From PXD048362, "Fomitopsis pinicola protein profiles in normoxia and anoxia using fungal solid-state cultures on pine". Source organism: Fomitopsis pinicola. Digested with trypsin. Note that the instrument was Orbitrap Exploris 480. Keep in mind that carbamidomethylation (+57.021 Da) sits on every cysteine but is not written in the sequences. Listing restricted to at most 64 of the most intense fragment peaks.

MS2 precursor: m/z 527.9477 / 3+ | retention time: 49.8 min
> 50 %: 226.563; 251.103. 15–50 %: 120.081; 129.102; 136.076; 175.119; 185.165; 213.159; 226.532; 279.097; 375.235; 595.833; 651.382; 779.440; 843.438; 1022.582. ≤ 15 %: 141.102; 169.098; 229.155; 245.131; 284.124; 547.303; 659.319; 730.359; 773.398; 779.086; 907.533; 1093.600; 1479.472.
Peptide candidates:
1. DYLPADKQYLVTR	near certain
Mods: none | Molecular formula: C72H112N18O22 | Matched intensity: 59% | Neutral mass: 1580.821 Da | Order not fixed by the main ion series: D1-Y2, A5-D6, Y9-L10, V11-T12
What each peak is:
175.119	y1 +R
375.235	y3 +VT
651.382	y5 +YL
779.440	y6 +Q
907.533	y7 +K
1093.600	y9 +AD
547.303	y9++
595.833	y10++ +P
279.097	b2 +DY
251.103	a2
141.102	int. PA-CO
169.098	int. PA
185.165	int. LV-CO
213.159	int. LV
284.124	int. PAD
136.076	imm Y